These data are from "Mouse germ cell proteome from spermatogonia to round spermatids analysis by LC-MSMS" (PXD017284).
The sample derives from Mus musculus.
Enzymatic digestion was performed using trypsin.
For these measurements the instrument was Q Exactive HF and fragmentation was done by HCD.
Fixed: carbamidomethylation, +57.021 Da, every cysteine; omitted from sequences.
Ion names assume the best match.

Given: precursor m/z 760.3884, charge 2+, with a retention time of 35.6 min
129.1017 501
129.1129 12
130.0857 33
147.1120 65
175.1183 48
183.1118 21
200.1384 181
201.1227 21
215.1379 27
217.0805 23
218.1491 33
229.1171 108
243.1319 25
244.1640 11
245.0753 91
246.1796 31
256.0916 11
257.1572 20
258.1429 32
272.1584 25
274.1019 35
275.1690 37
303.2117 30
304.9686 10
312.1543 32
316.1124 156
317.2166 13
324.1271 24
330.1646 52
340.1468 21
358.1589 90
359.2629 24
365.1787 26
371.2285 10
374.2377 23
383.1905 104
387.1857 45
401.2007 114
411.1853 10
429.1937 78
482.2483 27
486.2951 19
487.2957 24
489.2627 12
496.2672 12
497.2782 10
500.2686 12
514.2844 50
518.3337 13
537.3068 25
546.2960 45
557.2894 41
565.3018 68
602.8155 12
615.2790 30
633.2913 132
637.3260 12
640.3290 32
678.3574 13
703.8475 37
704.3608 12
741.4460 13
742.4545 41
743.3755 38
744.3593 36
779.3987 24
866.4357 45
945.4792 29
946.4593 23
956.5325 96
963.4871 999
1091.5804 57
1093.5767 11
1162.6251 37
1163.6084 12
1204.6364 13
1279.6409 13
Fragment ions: 175.1183 y1 +R, 678.3574 y6, 779.3987 y7 +T, 866.4357 y8 +S, 963.4871 y9 +P, 482.2483 y9^2+, 1091.5804 y10 +K, 546.2960 y10^2+, 1162.6251 y11 +A, 703.8475 y13^2+ +N[Deamidated]E, 229.1171 b2 +LN[Deamidated], 358.1589 b3 +E, 429.1937 b4 +A, 557.2894 b5 +K, 945.4792 y9-H2O, 946.4593 y9-NH3, 340.1468 b3-H2O, 411.1853 b4-H2O, 201.1227 a2, 330.1646 a3, 401.2007 a4, 200.1384 internal AK, 215.1379 internal TI, 217.0805 internal N[Deamidated]E-CO, 245.0753 internal N[Deamidated]E, 316.1124 internal N[Deamidated]EA, 129.1129 imm. R
Hits: {"LN[Deamidated]EAKPSTIATSMR": "99%"}
Formula: C63H110N18O23S
Intensity explained: 55%
Cleavages seen: 9 of 13
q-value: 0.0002
Protein's organism: Mus musculus
Residues whose order the peaks leave open: I9-M13